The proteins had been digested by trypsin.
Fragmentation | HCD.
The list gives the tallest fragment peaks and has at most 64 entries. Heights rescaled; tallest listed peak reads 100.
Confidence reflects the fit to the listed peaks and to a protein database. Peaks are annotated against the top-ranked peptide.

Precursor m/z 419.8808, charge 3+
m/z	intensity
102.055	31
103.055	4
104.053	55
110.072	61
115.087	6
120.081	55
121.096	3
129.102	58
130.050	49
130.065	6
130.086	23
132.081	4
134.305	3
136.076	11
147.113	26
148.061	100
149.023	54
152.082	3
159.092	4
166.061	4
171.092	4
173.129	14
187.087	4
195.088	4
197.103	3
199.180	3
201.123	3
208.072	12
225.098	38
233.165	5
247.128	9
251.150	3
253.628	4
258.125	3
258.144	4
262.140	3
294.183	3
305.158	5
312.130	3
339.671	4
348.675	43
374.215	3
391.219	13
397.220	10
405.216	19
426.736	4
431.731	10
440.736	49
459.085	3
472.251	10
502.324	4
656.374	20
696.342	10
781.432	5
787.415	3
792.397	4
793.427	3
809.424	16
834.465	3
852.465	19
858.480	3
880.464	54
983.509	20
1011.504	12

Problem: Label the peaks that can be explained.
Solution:
148.06,y1
110.07,immonium H
104.05,immonium M
880.46,b8
440.74,b8(2+)
130.05,y1-H2O
348.68,b6(2+)
225.10,b2
102.06,immonium E
983.51,a9
405.22,b7(2+)
852.47,a8
809.42,b7
173.13,int(SL-CO)
1011.50,b9
696.34,b6
431.73,b8-H2O(2+)
472.25,int(SLRD)
247.13,y2
781.43,a7
339.67,b6-H2O(2+)
792.40,b7-NH3
201.12,int(SL)
312.13,b3
197.10,a2

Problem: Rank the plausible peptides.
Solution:
- SHSLRDLAMVE (prob. 99%)

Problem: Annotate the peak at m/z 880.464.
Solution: m/z 880.464 = b8; the first 8 residues (SHSLRDLA), charge 1+.

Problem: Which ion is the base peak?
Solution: m/z 148.061 is y1: the last residue (E), charge 1+.

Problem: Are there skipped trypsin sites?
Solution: The missed-cleavage count is 1, with no cut after R5.